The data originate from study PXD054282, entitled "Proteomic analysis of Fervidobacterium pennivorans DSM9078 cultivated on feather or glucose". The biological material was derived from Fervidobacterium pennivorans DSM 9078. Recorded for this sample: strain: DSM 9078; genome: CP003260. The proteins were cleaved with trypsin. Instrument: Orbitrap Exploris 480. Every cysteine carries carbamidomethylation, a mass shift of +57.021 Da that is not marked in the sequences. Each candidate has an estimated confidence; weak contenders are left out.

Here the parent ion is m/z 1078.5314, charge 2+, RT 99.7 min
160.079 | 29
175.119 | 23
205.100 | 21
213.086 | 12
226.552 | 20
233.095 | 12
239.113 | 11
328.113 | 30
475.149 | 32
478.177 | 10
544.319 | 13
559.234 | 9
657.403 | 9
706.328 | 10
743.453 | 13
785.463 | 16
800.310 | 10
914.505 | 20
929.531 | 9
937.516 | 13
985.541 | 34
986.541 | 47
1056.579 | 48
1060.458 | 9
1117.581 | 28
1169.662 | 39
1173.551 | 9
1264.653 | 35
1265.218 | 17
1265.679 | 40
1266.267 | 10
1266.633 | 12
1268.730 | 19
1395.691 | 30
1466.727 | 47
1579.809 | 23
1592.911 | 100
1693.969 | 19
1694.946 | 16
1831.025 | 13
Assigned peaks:
- 175.119: y1 +R
- 986.541: y9
- 1117.581: y10 +M
- 1264.653: y11 +F
- 1395.691: y12 +M
- 1466.727: y13 +A
- 1579.809: y14 +I
- 478.177: b5
- 559.234: b6-H2O
Proposed peptide: TSSSDVIAMFMGWGGVLIER
How sure: secure, 99%
Close rivals: nothing close
Mods: none | Elemental formula: C95H150N24O29S2 | Mass error: +1.9 ppm | Share of listed intensity explained: 27% | Species: Fervidobacterium pennivorans | Neutral mass: 2155.048 Da | Residues whose order the peaks leave open: T1-D5, G12-E19